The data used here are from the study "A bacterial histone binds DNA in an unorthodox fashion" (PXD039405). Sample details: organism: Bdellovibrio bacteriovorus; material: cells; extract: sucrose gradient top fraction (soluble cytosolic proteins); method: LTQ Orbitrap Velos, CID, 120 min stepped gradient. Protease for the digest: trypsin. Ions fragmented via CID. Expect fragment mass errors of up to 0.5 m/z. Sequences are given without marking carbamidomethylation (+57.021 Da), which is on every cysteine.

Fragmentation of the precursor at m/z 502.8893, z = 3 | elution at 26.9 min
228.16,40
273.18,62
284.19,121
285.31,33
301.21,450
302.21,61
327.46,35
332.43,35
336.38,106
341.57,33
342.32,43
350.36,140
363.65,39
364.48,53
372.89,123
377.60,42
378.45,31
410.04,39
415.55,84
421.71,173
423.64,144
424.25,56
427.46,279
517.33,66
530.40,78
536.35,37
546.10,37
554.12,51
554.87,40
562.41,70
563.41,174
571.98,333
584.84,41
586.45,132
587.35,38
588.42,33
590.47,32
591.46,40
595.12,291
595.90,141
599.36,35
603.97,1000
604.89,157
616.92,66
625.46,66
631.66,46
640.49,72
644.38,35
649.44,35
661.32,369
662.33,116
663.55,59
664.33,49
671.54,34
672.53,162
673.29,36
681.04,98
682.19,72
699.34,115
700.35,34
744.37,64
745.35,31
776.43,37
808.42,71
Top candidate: YHFNHM[Oxidation]GSANGQK
Confidence in the match: near certain, 99%
Mods: oxidation on M6 | Molecular formula: C64H91N21O20S | Theoretical neutral mass: 1505.6470 Da | Precursor error: -0.6 ppm | Intensity explained: 43% | Source protein: ABC transporter (B9G79_03690, A0A1Z3N5P5) | Species: Bdellovibrio bacteriovorus | Measured neutral mass: 1505.646 Da | Residues the ladder does not order: N4-H5, G7-S8, A9-Q12
Peaks accounted for: 273.18 -> a2 | 301.21 -> b2 | 350.36 -> b5(2+) | 423.64 -> b6(2+) | 517.33 -> y5 | 530.40 -> y10(2+) | 603.97 -> y11(2+) | 661.32 -> y7 | 662.33 -> y7 iso1 | 672.53 -> y12(2+) | 681.04 -> b12(2+) | 699.34 -> b5 | 700.35 -> b5 iso1 | 808.42 -> y8